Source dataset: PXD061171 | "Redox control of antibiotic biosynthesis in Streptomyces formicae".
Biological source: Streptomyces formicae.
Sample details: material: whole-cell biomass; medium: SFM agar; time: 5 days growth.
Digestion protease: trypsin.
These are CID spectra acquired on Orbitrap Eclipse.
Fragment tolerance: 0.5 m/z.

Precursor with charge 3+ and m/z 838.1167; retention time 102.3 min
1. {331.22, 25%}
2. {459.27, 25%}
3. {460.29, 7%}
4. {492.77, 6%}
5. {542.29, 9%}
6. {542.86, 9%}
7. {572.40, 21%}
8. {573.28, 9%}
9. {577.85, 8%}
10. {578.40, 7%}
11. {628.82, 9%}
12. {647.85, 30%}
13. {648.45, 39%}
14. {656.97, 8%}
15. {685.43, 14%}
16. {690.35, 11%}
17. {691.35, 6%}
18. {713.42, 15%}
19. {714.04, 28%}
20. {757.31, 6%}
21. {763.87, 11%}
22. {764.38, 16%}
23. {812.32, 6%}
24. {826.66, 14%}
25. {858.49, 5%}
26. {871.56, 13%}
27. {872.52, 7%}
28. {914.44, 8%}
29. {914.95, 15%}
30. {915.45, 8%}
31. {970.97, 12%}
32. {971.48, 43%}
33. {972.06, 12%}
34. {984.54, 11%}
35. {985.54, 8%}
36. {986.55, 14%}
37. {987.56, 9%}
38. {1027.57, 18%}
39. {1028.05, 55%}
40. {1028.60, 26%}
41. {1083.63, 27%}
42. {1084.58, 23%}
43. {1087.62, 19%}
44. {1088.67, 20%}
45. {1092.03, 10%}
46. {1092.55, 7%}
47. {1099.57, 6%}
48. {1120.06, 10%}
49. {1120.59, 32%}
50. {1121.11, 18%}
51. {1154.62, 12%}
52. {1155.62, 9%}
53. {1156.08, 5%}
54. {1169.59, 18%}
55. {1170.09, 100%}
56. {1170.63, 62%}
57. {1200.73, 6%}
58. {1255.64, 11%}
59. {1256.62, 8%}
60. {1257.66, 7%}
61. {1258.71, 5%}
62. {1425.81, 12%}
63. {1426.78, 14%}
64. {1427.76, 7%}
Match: [TMTpro]-GDNVFFVATGITDGELLQGVR
Certainty: 0.99
Monoisotopic mass: 2511.3294 Da
Error: -0.4 ppm
Intensity explained: 54%
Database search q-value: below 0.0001
Protein's organism: Streptomyces formicae
Stretches of unproven order: G1-V4, G14-E15
Annotated peaks:
- 1170.09: b20++
- 971.48: b16++
- 647.85: b10-H2O++
- 1083.63: b7
- 331.22: y3
- 459.27: y4
- 1084.58: b7 isotope
- 572.40: y5
- 1087.62: y10
- 1027.57: b17++
- 914.95: b15++
- 713.42: b11++
- 986.55: y9
- 685.43: y6
- 871.56: y8
- 1154.62: b8
- 1425.81: b11
- 690.35: b4
- 1255.64: b9
- 763.87: b12++
- 984.54: b6
- 1120.06: b19++
- 1155.62: b8 isotope
- 987.56: y9 isotope
- 656.97: b10++
- 577.85: b8++
- 1256.62: b9 isotope
- 985.54: b6 isotope
- 460.29: y4 isotope
- 872.52: y8 isotope
- 1200.73: y11
- 492.77: b6++
- 812.32: b13-H2O++
- 691.35: b4 isotope